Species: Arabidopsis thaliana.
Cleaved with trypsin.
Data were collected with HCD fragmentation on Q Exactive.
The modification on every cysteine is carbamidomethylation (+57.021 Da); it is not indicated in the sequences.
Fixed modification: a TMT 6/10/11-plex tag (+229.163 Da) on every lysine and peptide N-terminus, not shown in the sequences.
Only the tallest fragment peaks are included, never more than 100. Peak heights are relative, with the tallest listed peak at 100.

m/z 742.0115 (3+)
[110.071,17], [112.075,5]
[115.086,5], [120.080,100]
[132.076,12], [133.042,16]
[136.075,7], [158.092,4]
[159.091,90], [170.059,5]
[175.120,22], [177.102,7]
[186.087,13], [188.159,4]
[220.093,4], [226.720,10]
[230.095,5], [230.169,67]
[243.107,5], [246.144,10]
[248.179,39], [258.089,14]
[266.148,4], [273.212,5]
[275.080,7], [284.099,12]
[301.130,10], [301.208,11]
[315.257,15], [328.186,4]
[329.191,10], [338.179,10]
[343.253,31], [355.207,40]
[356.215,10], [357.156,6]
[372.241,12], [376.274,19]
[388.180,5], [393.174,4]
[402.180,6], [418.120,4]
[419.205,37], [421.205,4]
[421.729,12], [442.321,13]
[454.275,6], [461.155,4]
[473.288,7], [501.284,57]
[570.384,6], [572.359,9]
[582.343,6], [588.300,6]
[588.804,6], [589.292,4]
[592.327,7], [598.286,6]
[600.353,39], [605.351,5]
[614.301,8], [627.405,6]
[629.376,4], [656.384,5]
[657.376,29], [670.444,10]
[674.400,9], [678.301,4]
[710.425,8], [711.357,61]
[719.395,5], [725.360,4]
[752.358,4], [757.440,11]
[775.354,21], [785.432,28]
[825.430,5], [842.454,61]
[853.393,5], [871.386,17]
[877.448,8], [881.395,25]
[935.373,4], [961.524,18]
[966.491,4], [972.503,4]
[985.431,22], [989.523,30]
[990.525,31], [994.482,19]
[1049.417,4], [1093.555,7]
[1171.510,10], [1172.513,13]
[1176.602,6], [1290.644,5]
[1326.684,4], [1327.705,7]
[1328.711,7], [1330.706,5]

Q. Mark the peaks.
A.
y1 +R 175.120
y3 +PM(ox) 419.205
y5 +CV 678.301
y6 +P 775.354
y6^2+ 388.180
y7 +C 935.373
y8 +N 1049.417
b1 +A 301.208
b2 +A 372.241
b3 +E 501.284
b4 +V 600.353
b5 +G 657.376
b6 +Q 785.432
b7 +G 842.454
b8 +F 989.523
y1-NH3 158.092
y3-CH4SO 355.207
y3-NH3 402.180
y4-CH4SO 454.275
y5-CH4SO 614.301
y6-CH4SO 711.357
y7-CH4SO 871.386
y8-CH4SO 985.431
y9-CH4SO 1171.510
b4-H2O 582.343
b7-NH3 825.430
b8-NH3 972.503
a1 273.212
a3 473.288
a4 572.359
a5 629.376
a6 757.440
a8 961.524
int. GQ 186.087
int. CP-CO 230.095
int. GQG 243.107
int. CP 258.089
int. NC 275.080
int. WN 301.130
int. PCV 357.156
int. CPC 418.120
int. WNC 461.155
imm F 120.080
imm C(cam) 133.042
imm W 159.091
tag ion 230.169
y3-CH4SO M+1 356.215
b8 M+1 990.525
y9-CH4SO M+1 1172.513

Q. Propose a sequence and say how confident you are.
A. AAEVGQGFWNCPCVPM(ox)R (99%)

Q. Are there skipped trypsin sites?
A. Missed sites: 0.